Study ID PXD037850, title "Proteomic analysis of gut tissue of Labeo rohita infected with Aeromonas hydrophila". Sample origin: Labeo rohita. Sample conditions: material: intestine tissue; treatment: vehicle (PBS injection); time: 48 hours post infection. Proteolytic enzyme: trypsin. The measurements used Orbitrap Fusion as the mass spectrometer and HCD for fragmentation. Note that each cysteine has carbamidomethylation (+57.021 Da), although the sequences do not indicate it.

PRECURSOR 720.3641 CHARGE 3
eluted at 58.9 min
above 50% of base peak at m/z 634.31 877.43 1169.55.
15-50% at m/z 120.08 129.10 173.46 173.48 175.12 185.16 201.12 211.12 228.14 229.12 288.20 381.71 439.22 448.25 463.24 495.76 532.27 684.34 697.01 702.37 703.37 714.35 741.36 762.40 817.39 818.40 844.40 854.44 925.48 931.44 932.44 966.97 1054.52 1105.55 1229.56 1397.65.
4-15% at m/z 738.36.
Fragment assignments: imm F (120.08); y1 (175.12); internal DI-CO (201.12); b2-NH3 (211.12); b2 (228.14); internal DI (229.12); y7^2 (381.71); y8^2 (439.22); y4 (448.25); b9^2 (463.24); y9^2 (495.76); y6 (634.31); b6 (684.34); precursor-H2O^3 (714.35); y14^2 (738.36); b7 (741.36); y7 (762.40); y16^2 (844.40); b8 (854.44); y8 (877.43); b9 (925.48); b10 (1054.52); y10 (1105.55); b11 (1169.55); b13 (1397.65)
Sequence: ARPFPDGLAEDIDKGEVSSR (confidence 0.99)
Molecular formula: C92H147N27O33
Mass error: +2.3 ppm
Bonds covered: 13 of 19
Measured neutral mass: 2158.070 Da